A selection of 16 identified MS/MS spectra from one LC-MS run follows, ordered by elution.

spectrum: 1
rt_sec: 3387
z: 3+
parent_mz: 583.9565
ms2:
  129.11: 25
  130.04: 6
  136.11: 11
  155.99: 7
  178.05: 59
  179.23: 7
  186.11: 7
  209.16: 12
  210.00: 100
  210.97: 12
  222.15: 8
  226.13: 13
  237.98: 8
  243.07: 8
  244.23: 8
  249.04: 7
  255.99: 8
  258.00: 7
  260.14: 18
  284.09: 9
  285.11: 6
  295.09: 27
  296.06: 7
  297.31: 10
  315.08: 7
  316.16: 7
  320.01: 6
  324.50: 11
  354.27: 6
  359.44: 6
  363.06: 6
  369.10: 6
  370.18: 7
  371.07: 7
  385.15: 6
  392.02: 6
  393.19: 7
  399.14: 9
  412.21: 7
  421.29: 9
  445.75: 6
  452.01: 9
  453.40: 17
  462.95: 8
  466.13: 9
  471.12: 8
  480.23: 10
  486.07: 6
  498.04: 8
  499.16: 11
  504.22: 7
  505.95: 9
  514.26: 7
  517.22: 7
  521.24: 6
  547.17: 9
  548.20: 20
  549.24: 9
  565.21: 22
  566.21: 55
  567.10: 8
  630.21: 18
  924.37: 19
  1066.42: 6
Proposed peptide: DKAEEGPVDYEKEIK 99%
Precursor error: +0.5 ppm
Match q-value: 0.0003
Protein match: Abscisic stress-ripening protein 1 (ASR1, Q08655)
Protein positions: 16-30
Fragment matches:
y1-H2O 129.11
imm Y 136.11
b2-H2O 226.13
y2 260.14
b3 315.08
b9++ 471.12
y4 517.22
b6 630.21
y7 924.37

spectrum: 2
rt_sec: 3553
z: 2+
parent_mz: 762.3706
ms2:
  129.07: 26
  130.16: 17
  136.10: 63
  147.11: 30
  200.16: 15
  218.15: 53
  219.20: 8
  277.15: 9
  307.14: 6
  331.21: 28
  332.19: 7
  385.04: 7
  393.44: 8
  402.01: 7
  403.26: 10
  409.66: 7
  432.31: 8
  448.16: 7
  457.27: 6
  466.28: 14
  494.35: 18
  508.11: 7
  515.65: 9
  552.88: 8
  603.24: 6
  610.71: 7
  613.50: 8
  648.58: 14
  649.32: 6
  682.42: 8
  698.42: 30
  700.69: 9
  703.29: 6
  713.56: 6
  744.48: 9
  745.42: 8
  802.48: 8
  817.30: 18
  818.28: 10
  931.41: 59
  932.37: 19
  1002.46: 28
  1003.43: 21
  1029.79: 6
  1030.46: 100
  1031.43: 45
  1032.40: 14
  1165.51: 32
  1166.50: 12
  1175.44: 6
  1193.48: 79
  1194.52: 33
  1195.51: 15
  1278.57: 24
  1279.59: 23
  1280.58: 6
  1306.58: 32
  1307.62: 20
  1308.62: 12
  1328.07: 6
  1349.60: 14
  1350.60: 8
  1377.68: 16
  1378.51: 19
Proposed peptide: [Acetyl]-ADSSREENVYLAK 99%
Precursor error: +0.2 ppm
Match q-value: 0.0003
Protein match: 14-3-3 protein 4 (TFT4, P42652)
Protein positions: 2-14
Fragment matches:
y1-H2O 129.07
imm Y 136.10
y1 147.11
y2-H2O 200.16
y2 218.15
y3 331.21
b4-H2O 385.04
b4 403.26
b8++ 466.28
y4 494.35
y11++ 648.58
b7 817.30
b7 isotope 818.28
b8 931.41
b8 isotope 932.37
a9 1002.46
b9 1030.46
b9 isotope 1031.43
a10 1165.51
b10-H2O 1175.44
b10 1193.48
b10 isotope 1194.52
a11 or y11-NH3 1278.57
b11 1306.58
b11 isotope 1307.62
a12 1349.60
b12 1377.68

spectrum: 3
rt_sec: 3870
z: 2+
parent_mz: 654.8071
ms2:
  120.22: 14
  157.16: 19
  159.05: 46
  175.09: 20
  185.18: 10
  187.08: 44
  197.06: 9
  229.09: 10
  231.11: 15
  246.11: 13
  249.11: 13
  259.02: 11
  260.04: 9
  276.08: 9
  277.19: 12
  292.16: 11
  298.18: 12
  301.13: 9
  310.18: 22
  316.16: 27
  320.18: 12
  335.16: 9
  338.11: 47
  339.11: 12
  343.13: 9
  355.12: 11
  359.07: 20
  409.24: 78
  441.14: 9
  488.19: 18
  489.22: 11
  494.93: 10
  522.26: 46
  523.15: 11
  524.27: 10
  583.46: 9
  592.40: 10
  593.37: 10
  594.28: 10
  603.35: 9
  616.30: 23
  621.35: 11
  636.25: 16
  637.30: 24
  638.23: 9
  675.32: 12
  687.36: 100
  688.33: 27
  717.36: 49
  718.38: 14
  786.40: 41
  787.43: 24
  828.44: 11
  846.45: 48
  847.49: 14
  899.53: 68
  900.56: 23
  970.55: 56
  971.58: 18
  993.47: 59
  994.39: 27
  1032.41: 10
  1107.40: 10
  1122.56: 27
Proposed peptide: DAEFETQEIAR 99%
Precursor error: +0.2 ppm
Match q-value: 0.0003
Protein match: SLH domain-containing protein (LOC101254456, A0A3Q7FH76)
Protein positions: 755-765
Fragment matches:
y1-H2O 157.16
a2 159.05
y1 175.09
b2 187.08
y2-NH3 229.09
y2 246.11
b3 316.16
y3 or y6++ 359.07
y4 488.19
y5 616.30
b6-H2O 675.32
y6 717.36
y6 isotope 718.38
y7-H2O 828.44
y7 846.45
y7 isotope 847.49
y8 993.47
y8 isotope 994.39
y9 1122.56

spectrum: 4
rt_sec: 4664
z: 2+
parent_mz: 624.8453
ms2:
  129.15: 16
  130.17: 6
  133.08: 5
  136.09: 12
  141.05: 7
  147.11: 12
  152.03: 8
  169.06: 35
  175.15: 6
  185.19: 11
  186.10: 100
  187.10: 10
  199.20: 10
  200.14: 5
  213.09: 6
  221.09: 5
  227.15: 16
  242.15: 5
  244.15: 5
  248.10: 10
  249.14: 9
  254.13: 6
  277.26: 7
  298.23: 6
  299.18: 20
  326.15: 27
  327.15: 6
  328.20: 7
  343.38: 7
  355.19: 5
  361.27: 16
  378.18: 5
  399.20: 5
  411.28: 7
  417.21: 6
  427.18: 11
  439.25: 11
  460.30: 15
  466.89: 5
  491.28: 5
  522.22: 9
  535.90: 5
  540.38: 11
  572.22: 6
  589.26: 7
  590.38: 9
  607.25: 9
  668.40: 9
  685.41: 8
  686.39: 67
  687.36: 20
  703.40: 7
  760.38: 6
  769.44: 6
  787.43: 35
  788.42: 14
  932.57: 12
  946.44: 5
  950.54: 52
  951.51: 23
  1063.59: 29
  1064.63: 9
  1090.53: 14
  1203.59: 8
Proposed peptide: GQIYTPEVLTK 99%
Precursor error: -0.1 ppm
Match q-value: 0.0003
Protein match: NADP-dependent oxidoreductase domain-containing protein (LOC101252603, A0A3Q7HCH3)
Protein positions: 278-288
Fragment matches:
y1-H2O 129.15
imm Y 136.09
y1 147.11
b2-NH3 169.06
b2 186.10
y2 248.10
b3 299.18
y3 361.27
y4 460.30
y5 589.26
y6-H2O 668.40
y6 686.39
y6 isotope 687.36
y7-H2O 769.44
y7 787.43
y7 isotope 788.42
y8-H2O 932.57
y8 950.54
y8 isotope 951.51
y9 1063.59
y9 isotope 1064.63

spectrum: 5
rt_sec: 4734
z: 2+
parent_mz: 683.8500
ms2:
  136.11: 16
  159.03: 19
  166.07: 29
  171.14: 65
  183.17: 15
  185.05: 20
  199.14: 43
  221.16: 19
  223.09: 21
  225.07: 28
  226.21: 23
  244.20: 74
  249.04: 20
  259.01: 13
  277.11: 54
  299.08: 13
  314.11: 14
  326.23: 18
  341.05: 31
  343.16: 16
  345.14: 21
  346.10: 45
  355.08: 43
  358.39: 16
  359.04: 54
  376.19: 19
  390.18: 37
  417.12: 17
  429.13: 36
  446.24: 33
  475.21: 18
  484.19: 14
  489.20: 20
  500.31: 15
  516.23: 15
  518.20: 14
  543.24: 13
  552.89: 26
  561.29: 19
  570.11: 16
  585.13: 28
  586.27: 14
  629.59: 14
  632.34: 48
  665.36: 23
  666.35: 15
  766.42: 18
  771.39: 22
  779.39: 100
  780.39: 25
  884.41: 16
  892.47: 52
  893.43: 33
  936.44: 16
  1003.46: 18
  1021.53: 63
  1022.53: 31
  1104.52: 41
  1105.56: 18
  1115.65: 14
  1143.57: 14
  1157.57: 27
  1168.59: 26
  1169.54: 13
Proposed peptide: VVM[Oxidation]ELFADTTPK 99%
Precursor error: +0.3 ppm
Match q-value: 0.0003
Protein match: Peptidyl-prolyl cis-trans isomerase (CYP, P21568)
Protein positions: 20-31
Fragment matches:
a2 171.14
b2 199.14
y2 244.20
y3 345.14
b3 346.10
y7++ 390.18
y4 446.24
b4 475.21
y5-H2O 543.24
y5 561.29
y6 632.34
y7 779.39
y7 isotope 780.39
y8 892.47
y8 isotope 893.43
y9 1021.53
y10 1168.59
y10 isotope 1169.54

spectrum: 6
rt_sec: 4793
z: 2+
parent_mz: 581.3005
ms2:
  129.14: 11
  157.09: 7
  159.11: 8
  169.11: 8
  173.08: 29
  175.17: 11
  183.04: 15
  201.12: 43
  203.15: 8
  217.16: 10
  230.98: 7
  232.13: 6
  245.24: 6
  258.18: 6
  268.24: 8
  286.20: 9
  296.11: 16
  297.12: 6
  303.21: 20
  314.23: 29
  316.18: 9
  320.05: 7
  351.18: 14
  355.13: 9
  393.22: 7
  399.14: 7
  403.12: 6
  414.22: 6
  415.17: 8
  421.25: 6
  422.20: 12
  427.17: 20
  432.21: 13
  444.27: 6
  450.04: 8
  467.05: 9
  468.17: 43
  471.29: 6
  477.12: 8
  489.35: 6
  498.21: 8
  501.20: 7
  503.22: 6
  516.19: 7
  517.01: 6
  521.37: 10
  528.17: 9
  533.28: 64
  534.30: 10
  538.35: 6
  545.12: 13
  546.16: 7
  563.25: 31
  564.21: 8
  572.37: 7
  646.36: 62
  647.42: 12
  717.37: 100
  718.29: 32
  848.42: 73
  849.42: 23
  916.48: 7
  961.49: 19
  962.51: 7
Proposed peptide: EALMALTEAGR 99%
Precursor error: +0.4 ppm
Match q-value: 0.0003
Protein match: Protein RETICULATA-RELATED 4, chloroplastic (LOC101245023, A0A3Q7IY58)
Protein positions: 119-129
Fragment matches:
y1-H2O 157.09
a2 173.08
y1 175.17
b2-H2O 183.04
b2 201.12
y2 232.13
a3 or y3-NH3 286.20
b3-H2O 296.11
y3 303.21
b3 314.23
y4-H2O 414.22
y4-NH3 415.17
b4-H2O 427.17
y4 432.21
b5-H2O 498.21
y5 533.28
y5 isotope 534.30
precursor-H2O++ 572.37
y6 646.36
y6 isotope 647.42
y7 717.37
y7 isotope 718.29
y8 848.42
y8 isotope 849.42
y9 961.49
y9 isotope 962.51

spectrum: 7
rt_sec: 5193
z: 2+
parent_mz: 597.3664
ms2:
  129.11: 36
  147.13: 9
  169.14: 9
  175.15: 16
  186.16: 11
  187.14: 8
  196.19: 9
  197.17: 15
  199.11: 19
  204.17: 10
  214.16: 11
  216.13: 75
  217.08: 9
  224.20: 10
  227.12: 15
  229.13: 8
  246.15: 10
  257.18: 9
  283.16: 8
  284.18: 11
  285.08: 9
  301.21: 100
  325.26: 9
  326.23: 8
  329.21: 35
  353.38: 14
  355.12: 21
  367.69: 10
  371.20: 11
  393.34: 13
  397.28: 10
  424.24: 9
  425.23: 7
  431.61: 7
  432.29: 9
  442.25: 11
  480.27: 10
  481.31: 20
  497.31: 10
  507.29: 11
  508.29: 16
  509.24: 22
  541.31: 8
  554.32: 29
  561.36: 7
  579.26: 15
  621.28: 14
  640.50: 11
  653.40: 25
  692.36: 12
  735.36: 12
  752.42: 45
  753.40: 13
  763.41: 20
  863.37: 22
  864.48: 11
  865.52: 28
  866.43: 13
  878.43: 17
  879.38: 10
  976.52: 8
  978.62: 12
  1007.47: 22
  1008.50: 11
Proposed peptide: TNILVVGPVPGK 99%
Precursor error: +0.2 ppm
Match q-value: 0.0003
Protein match: Cytochrome f (petA, Q2MI87)
Protein positions: 145-156
Fragment matches:
y1-H2O 129.11
y1 147.13
y2-H2O 186.16
b2-NH3 199.11
y2 204.17
b2 216.13
y3-H2O 283.16
y3-NH3 284.18
y3 or a3 301.21
b3 329.21
b4-H2O 424.24
b4 442.25
y5-NH3 480.27
y5 497.31
b5 541.31
y6 554.32
b6 640.50
y7 653.40
y8 752.42
y8 isotope 753.40
y9 865.52
y9 isotope 866.43
y10 978.62

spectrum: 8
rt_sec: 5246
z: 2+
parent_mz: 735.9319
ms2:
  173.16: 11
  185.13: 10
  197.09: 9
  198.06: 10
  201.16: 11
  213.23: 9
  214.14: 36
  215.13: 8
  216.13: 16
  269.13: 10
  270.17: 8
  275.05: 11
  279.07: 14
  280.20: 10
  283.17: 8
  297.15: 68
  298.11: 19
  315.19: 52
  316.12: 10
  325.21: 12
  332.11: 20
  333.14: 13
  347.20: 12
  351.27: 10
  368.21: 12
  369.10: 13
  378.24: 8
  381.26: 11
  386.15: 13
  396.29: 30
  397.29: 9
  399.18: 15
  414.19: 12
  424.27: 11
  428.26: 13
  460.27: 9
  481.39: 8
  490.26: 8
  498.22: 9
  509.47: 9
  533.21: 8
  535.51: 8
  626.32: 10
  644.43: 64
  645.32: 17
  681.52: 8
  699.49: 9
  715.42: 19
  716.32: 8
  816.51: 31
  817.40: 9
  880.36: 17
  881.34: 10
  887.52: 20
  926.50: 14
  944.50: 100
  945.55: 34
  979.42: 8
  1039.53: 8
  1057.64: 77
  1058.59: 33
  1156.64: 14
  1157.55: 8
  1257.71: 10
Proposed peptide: VNTVLGATAPSLTVK 99%
Precursor error: +2.7 ppm
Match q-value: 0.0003
Protein match: Dolichyl-diphosphooligosaccharide--protein glycosyltransferase subunit 2 (LOC101265028, A0A3Q7GHL8)
Protein positions: 332-346
Fragment matches:
b2-NH3 197.09
b2 214.14
b3-H2O 297.15
b3 315.19
y3 347.20
b4-H2O 396.29
b4 414.19
y4 460.27
y6 644.43
y6 isotope 645.32
y7 715.42
y7 isotope 716.32
y8 816.51
y8 isotope 817.40
y9 887.52
y10-H2O 926.50
y10 944.50
y10 isotope 945.55
y11 1057.64
y11 isotope 1058.59
y12 1156.64
y12 isotope 1157.55
y13 1257.71

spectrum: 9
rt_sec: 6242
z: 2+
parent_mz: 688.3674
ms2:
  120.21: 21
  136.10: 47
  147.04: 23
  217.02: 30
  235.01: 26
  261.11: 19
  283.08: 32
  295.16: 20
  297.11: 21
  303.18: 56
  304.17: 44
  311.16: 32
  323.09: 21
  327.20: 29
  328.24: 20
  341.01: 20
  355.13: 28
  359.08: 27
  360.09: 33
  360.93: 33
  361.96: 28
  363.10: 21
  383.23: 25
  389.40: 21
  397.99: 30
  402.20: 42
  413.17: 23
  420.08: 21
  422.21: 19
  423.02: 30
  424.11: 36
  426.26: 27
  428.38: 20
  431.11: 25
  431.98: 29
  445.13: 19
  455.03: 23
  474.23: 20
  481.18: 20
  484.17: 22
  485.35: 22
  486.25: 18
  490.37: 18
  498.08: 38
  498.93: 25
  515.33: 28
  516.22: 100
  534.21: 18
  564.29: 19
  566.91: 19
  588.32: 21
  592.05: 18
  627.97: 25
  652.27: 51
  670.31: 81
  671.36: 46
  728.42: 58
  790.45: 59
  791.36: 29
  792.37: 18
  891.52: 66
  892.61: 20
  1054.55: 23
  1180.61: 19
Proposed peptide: SSFYYVNLVGVK 99%
Precursor error: +1.4 ppm
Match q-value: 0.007
Protein match: Peptidase A1 domain-containing protein (A0A3Q7EM11)
Protein positions: 215-226
Fragment matches:
imm F 120.21
imm Y 136.10
y1 or a2 147.04
y3 303.18
y4 402.20
b4 485.35
y5 515.33
y7 728.42
y8 891.52
y8 isotope 892.61
y9 1054.55

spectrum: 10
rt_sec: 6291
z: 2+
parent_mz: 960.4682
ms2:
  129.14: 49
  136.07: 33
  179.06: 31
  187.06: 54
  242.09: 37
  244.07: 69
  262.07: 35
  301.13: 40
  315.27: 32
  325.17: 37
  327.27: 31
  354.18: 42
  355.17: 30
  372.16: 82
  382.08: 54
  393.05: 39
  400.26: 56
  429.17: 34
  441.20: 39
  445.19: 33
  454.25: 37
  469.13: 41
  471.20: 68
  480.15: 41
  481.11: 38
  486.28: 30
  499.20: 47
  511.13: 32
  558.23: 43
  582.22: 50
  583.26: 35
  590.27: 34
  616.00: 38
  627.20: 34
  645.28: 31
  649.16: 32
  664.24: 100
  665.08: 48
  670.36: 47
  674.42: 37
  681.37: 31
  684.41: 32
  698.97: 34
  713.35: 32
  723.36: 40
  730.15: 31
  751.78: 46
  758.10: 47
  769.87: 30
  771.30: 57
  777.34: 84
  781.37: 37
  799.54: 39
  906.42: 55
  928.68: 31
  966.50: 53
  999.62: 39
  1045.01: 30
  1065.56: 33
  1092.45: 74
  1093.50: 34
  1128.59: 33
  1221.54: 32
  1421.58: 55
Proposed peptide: VGGEGVSIESVEIKLEDC[Carbamidomethyl] 90%
Precursor error: +1.3 ppm
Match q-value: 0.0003
Fragment matches:
a2 129.14
y1 179.06
b5 400.26
b6 499.20
y5 664.24
y5 isotope 665.08
y6 777.34
y7 906.42
y9 1092.45
y9 isotope 1093.50
y10 1221.54
y12 1421.58

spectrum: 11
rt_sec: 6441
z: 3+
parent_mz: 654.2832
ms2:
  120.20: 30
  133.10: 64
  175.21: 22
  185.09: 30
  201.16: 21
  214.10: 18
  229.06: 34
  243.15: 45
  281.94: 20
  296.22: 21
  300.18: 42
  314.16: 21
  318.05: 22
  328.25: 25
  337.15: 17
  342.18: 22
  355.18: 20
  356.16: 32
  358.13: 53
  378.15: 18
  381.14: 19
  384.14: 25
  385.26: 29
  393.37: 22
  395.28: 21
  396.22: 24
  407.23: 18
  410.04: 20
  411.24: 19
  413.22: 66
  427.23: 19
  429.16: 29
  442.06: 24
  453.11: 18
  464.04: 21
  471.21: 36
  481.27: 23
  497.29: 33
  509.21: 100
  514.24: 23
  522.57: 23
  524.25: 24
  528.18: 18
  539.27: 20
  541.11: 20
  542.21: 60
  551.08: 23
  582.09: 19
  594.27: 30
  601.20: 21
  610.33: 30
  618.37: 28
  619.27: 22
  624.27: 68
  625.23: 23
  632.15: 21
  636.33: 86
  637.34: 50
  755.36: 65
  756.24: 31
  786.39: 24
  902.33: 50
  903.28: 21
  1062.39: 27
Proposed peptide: APSQTFPGLC[Carbamidomethyl]FMDSSC[Carbamidomethyl]R 99%
Precursor error: +0.0 ppm
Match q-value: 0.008
Protein match: Flower-specific gamma-thionin-like protein/acidic protein (TPP3, Q40128)
Protein positions: 31-47
Fragment matches:
imm F 120.20
y1 175.21
y6++ 378.15
b4 384.14
y4 509.21
y5 624.27
y5 isotope 625.23
y6 755.36
y6 isotope 756.24
b8 786.39
y7 902.33
y7 isotope 903.28
y8 1062.39

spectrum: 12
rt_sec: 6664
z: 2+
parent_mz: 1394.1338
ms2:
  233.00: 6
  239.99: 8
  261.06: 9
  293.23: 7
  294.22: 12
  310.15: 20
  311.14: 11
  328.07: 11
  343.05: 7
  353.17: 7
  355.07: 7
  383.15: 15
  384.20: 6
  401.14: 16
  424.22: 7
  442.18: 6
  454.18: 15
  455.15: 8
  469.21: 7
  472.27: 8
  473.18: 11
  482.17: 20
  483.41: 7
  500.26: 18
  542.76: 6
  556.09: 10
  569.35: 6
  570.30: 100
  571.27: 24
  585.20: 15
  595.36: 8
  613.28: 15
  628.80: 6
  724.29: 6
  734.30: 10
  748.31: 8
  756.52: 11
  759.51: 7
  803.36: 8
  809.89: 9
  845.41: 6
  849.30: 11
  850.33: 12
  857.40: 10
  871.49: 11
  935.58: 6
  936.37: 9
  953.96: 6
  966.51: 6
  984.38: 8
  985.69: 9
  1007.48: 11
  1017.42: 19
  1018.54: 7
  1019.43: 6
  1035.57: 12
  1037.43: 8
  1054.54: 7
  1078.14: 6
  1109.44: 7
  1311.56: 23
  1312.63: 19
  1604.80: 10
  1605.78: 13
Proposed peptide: EGVDVIYSC[Carbamidomethyl]C[Carbamidomethyl]PPVPDDIDSVPYYK 90%
Precursor error: +2.7 ppm
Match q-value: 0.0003
Fragment matches:
y2-NH3 293.23
y2 310.15
b4-H2O 383.15
b4 401.14
a5 472.27
y3 473.18
b5-H2O 482.17
b5 500.26
y4 570.30
y4 isotope 571.27
b6-H2O 595.36
b6 613.28
a7 748.31
y6 756.52
y14++ 803.36
b8-H2O 845.41
y7 871.49
y16-H2O++ 953.96
y8-H2O 966.51
y8 984.38
y11 1311.56
y11 isotope 1312.63
y14 1604.80

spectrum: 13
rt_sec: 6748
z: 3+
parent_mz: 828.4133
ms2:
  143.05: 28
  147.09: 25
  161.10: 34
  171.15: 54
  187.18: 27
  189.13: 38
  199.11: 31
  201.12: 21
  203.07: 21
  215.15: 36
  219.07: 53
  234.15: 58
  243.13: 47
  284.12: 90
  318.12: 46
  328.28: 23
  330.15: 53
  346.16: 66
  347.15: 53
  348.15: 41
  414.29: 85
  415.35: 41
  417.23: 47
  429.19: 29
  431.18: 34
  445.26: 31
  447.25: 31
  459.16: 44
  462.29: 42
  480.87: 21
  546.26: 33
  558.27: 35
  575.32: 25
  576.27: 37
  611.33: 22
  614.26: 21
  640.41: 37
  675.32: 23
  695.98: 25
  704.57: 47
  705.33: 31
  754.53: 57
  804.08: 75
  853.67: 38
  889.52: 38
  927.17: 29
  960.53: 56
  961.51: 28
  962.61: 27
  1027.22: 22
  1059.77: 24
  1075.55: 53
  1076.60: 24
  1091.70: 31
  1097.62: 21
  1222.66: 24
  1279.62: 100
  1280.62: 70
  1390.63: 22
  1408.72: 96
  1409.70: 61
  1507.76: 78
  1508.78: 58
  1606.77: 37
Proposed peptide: STIEEAM[Oxidation]VVVEGFDAGKEIDLSK 99%
Precursor error: +1.3 ppm
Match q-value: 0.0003
Protein match: Plastid lipid-associated protein/fibrillin conserved domain-containing protein (LOC101264541, A0A3Q7HS54)
Protein positions: 79-101
Fragment matches:
y1 147.09
a2 161.10
b2 189.13
y2 234.15
b3-H2O 284.12
b4 431.18
y8++ or y4-NH3 445.26
y4 462.29
y9++ 480.87
y5 575.32
b6-NH3 614.26
y12++ 640.41
b13-H2O++ or y13-H2O++ 695.98
y14++ 754.53
y15++ 804.08
y16++ 853.67
y8 889.52
y17++ 927.17
y9 960.53
y9 isotope 961.51
y19++ 1027.22
y10 or b10 1075.55
y20++ 1091.70
y11 1222.66
y12 1279.62
y12 isotope 1280.62
b13-H2O 1390.63
y13 or b13 1408.72
y14 1507.76
y14 isotope 1508.78
y15 1606.77

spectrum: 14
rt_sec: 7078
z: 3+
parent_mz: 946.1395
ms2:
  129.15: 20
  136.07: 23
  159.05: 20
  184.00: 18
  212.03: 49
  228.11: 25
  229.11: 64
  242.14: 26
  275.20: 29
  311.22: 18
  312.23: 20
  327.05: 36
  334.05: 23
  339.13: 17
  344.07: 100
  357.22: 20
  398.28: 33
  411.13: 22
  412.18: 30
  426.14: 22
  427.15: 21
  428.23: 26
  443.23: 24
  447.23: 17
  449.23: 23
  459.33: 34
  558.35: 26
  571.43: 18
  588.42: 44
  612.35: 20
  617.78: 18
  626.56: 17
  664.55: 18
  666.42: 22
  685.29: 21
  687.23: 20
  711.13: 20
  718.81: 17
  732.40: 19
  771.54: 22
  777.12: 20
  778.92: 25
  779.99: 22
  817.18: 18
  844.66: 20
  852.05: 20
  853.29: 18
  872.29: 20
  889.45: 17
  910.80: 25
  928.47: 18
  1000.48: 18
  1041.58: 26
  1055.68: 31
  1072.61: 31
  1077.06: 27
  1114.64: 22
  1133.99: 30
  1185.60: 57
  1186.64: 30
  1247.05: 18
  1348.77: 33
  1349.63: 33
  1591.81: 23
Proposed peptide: NNDVQLADFVENEYLQEQVEAIKK 99%
Precursor error: +1.4 ppm
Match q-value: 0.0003
Protein match: Ferritin (LOC101260346, A0A3Q7GLI0)
Protein positions: 203-226
Fragment matches:
y1-H2O 129.15
imm Y 136.07
b2 229.11
y2 275.20
b3 344.07
b4-NH3 426.14
b4 443.23
y4 459.33
y5-NH3 or b5 571.43
y5 588.42
y14-H2O++ 852.05
y15++ 910.80
b9-NH3 1000.48
y17++ 1041.58
y9 1072.61
y18++ 1077.06
y19++ 1133.99
y10 1185.60
y10 isotope 1186.64
y21++ 1247.05
y11 1348.77
y11 isotope 1349.63
y13 1591.81

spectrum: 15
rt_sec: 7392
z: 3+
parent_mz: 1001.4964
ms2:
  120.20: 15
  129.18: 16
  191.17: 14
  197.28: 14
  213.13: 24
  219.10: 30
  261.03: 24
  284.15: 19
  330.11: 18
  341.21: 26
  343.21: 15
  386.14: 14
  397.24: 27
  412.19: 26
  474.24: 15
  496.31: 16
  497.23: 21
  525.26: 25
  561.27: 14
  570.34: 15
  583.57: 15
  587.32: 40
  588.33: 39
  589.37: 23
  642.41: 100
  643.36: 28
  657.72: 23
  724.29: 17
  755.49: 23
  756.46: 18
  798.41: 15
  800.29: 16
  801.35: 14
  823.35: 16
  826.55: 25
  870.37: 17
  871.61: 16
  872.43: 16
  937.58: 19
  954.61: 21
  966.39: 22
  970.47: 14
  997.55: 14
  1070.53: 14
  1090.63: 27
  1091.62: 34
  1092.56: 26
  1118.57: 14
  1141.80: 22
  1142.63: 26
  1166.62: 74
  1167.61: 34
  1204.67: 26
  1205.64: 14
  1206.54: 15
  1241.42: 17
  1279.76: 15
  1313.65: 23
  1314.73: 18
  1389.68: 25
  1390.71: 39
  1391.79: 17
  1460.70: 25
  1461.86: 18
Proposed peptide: FAM[Oxidation]EM[Oxidation]SAVVYKDWVFPDQALPADLVK 90%
Precursor error: +2.3 ppm
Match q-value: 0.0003
Protein match: Linoleate 9S-lipoxygenase A (LOX1.1, P38415)
Protein positions: 584-609
Fragment matches:
imm F 120.20
y1-H2O 129.18
a2 191.17
b2 219.10
y4 474.24
y6 642.41
y6 isotope 643.36
y7 755.49
b7 800.29
y8 826.55
y9-NH3 937.58
y9 954.61
a9 970.47
y11 1166.62
y11 isotope 1167.61
y12 or b23-H2O++ 1313.65

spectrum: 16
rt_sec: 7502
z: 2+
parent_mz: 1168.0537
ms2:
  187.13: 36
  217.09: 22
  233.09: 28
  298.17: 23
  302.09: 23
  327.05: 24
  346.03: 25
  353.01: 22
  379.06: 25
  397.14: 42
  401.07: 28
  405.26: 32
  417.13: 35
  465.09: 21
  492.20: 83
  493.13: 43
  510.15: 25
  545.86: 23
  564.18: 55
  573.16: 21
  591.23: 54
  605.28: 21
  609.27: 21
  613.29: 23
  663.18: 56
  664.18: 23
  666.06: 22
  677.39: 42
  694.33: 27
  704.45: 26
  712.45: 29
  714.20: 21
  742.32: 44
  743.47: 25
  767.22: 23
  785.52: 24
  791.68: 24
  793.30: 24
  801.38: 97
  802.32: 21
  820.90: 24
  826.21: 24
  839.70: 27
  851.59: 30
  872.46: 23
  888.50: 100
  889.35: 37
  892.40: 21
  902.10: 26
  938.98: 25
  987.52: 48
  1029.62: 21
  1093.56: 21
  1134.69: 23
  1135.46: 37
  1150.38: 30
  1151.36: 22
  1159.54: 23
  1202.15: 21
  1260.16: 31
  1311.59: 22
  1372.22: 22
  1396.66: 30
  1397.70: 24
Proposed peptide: IFDDDAVYDFFVSPIVSEEK 99%
Precursor error: -0.6 ppm
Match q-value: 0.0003
Protein match: ATP synthase delta chain, chloroplastic (A0A3Q7JX44)
Protein positions: 98-117
Fragment matches:
a2 233.09
y3 405.26
y4 492.20
y5 591.23
b6 677.39
y6 704.45
y7 801.38
y7 isotope 802.32
y8 888.50
y8 isotope 889.35
y9 987.52
y10 1134.69
y12 1396.66
y12 isotope 1397.70

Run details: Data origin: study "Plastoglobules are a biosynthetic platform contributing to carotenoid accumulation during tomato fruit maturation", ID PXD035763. Organism of origin: Solanum lycopersicum. Sample details: strain: Micro-Tom; material: fruit plastoglobules. Cleavage enzyme: trypsin. Measured on Orbitrap Exploris 480. MS2 resolution: low (0.5 m/z tolerance).